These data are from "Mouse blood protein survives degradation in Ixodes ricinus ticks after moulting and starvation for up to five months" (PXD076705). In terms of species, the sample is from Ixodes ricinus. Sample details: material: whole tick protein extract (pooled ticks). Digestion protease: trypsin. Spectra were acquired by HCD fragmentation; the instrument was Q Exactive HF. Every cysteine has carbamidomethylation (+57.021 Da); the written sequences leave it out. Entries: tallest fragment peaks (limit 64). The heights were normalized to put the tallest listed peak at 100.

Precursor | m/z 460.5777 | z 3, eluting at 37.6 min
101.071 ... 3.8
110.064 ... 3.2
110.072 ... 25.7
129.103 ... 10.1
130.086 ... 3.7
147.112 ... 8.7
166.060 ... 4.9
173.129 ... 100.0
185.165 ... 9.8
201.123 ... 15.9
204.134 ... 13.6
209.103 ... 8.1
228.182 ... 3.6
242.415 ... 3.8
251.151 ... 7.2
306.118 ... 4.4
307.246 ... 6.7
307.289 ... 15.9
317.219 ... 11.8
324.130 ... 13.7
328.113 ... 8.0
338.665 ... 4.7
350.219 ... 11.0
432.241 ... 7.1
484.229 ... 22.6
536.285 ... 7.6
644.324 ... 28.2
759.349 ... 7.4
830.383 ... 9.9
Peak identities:
imm(H)	110.072
y1-H2O	129.103
y1-NH3	130.086
y1	147.112
a2	173.129
b2	201.123
y2	204.134
internal-HA	209.103
internal-IH	251.151
y3	317.219
internal-HAD	324.130
internal-DPD	328.113
internal-VIH	350.219
y4	432.241
y9++	484.229
y6	644.324
y7	759.349
y8	830.383
Proposed peptide: SLVIHADPDDLGK
Conf.: 99%
Modified residues: none; Error: +1.5 ppm; Share of listed intensity explained: 82%; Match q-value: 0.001; Precursor neutral mass: 1378.711 Da; Residues whose order the peaks leave open: S1-L2, V3-I4, P8-D9